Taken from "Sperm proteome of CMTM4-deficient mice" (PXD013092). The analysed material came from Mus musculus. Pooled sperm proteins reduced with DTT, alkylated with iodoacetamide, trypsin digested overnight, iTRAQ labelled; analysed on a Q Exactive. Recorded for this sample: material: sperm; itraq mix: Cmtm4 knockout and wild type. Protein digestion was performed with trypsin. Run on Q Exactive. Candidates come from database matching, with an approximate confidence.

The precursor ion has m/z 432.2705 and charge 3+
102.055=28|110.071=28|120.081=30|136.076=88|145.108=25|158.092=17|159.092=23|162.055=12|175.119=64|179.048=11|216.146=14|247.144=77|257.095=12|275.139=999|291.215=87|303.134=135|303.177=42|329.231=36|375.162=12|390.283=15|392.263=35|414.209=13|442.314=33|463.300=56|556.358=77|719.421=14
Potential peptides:
#1 [+144.1021]-AILNYIATK[+144.1021] (secure, 99%)
Modified residues: an iTRAQ 4-plex tag on the N-terminus and an iTRAQ 4-plex tag on K9 | Elemental formula: C55[13C]6H103N13[15N]2O15 | Error: -0.3 ppm | Matched intensity: 23% | Bond coverage: 8 of 8 | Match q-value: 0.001 | Precursor neutral mass: 1293.790 Da | Residues whose order the peaks leave open: none
Matched peaks: imm. Y (136.076); intact tag (145.108); b_1 (216.146); y_1 (291.215); b_2 (329.231); y_2 (392.263); b_3 (442.314); y_3 (463.300); b_4 (556.358); b_5 (719.421)